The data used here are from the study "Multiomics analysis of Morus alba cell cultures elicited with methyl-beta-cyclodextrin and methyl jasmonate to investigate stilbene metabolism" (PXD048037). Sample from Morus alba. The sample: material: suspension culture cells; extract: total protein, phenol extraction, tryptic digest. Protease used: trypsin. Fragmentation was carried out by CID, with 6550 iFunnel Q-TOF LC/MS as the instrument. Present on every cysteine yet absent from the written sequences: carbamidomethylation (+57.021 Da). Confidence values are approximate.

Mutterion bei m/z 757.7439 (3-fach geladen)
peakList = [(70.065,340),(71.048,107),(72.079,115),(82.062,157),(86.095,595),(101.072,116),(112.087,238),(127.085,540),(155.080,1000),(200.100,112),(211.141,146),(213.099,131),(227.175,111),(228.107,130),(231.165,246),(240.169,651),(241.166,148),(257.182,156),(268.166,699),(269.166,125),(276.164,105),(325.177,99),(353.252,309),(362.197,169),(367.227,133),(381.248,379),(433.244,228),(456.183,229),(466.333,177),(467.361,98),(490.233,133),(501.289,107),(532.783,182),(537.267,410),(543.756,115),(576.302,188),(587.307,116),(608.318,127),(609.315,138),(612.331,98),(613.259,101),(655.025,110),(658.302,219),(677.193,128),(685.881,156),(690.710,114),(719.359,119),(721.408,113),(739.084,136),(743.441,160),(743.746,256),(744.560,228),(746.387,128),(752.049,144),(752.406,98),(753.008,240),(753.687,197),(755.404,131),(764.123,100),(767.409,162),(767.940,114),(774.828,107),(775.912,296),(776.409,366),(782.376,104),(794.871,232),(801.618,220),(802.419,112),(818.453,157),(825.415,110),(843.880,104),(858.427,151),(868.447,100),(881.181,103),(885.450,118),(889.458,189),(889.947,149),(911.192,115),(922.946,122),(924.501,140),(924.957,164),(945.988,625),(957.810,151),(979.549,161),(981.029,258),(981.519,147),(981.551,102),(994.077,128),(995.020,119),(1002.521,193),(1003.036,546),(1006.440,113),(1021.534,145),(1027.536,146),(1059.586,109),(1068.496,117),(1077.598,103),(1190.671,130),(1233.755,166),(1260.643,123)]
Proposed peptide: GPILLEDYHLVEK(carb)IANFTR (favoured, 75%); or none of these (outside chance, 25%)
Annotation: 70.065 is P immonium, 72.079 is V immonium, 86.095 is L/I immonium, 112.087 is R-NH3 immonium, 127.085 is a2, 155.080 is b2, 240.169 is a3, 268.166 is b3, 276.164 is y2, 353.252 is a4, 381.248 is b4, 537.267 is y4, 576.302 is b10 2+, 608.318 is y5, 685.881 is y11 2+, 721.408 is y6, 767.409 is y12 2+, 775.912 is b13 2+, 776.409 is b13 2+ isotope, 889.458 is y14 2+, 945.988 is y15 2+, 1002.521 is y16 2+, 1021.534 is y8